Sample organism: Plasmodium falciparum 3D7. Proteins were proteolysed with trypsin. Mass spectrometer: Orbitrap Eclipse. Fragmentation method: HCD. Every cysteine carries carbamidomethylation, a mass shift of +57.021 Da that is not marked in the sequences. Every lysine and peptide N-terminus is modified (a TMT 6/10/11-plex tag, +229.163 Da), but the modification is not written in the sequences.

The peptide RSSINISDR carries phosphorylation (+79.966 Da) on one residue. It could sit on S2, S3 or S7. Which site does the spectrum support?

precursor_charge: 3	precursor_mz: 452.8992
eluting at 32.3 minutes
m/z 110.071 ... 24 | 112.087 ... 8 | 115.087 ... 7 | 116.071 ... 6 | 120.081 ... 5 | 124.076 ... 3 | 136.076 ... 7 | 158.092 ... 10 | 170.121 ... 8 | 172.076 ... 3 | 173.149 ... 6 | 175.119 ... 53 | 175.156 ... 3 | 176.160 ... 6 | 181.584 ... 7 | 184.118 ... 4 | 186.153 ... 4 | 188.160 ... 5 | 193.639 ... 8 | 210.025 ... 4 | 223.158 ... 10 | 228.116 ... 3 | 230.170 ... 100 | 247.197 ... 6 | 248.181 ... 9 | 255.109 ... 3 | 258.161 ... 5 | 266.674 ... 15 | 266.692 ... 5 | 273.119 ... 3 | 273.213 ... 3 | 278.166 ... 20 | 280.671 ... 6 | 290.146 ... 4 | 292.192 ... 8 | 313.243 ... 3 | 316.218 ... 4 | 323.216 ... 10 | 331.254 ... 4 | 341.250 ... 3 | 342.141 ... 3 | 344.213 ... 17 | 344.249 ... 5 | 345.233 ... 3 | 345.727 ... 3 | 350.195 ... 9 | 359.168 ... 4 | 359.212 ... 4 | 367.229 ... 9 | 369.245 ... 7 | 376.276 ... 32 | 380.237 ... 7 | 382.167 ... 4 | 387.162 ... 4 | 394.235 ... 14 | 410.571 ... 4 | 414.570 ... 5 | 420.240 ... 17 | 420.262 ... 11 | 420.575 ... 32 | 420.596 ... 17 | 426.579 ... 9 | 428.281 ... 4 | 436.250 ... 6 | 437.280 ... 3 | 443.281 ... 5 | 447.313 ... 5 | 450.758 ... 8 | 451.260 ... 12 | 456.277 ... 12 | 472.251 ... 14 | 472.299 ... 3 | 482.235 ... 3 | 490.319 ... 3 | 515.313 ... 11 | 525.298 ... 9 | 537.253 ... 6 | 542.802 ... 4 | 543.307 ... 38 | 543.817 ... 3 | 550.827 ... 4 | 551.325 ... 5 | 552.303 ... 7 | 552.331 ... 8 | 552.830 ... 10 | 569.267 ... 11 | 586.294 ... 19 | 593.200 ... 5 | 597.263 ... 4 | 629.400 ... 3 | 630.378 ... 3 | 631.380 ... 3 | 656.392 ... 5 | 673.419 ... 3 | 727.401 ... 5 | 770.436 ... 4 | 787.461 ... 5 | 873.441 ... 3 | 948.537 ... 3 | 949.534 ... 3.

Agreement with b3++ at 280.671, b5++ at 394.235 and b5 at 787.461 is found for S7 but not for S3. b3++ at 280.671, b5++ at 394.235 and b5 at 787.461 can be explained by S7 but not by S2. The answer is S7, corresponding to RSSINIS(+79.97)DR.

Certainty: 99%
Identified fragments: {"y1": 175.119, "y2": 290.146, "b1++": 193.639, "b3++": 280.671, "b4": 673.419, "b5": 787.461, "b5++": 394.235, "y1-NH3": 158.092, "y2-NH3": 273.119, "y3-H3PO4": 359.168, "y4-H3PO4": 472.251, "y5-H3PO4": 586.294, "y6-H3PO4++": 350.195, "y8-H3PO4": 873.441, "b2-NH3": 456.277, "b3-NH3": 543.307, "b4-NH3": 656.392, "b5-NH3": 770.436, "b8-H3PO4++": 542.802, "p-H3PO4+++": 420.240, "immonium R-NH3": 112.087, "whole tag": 230.170}